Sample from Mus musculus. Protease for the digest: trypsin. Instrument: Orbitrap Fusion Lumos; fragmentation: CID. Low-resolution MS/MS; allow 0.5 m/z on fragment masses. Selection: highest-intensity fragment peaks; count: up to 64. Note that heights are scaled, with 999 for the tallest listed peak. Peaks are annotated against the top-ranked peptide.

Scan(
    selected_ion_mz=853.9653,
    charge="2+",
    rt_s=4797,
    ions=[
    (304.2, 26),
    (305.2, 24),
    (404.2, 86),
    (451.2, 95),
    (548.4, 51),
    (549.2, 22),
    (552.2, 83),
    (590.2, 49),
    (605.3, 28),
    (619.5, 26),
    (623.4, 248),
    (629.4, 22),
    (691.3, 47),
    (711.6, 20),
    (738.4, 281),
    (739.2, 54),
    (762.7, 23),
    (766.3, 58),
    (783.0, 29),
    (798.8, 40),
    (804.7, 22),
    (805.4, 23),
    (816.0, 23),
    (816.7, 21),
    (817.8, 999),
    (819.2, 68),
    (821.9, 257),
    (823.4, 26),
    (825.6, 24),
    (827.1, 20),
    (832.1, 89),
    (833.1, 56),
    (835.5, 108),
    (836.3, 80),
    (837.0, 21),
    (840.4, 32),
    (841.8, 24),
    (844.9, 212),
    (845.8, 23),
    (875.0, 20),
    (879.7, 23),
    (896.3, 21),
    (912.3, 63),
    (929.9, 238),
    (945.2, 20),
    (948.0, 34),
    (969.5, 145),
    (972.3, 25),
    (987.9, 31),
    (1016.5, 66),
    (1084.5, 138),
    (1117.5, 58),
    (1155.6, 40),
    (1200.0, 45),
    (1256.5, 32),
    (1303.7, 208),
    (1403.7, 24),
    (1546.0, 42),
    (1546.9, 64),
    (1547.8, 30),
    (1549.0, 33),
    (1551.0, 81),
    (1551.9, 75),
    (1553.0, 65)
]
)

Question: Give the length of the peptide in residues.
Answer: Residues: 9.

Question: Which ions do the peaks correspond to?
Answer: 738.4 = y4, 623.4 = y3, 844.9 = parent-H2O++, 1303.7 = y8, 969.5 = b5, 1084.5 = b6, 835.5 = y5-H2O, 451.2 = y1, 404.2 = b1, 552.2 = y2, 1016.5 = y6, 1117.5 = y7, 739.2 = y4 iso1, 590.2 = b2, 691.3 = b3, 1155.6 = b7, 1256.5 = b8, 605.3 = y3-H2O

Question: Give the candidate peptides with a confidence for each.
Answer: [+304.2071]-VWTYDDATK[+304.2071] (almost certain)

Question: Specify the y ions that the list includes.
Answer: y1, y2, y3, y4, y6, y7 and y8.

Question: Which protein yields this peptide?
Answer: Immunoglobulin G-binding protein G (spg, P06654, Streptococcus sp.), residues 338 to 346.

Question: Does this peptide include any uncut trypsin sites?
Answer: None were missed.

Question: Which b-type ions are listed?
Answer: b1, b2, b3, b5, b6, b7 and b8.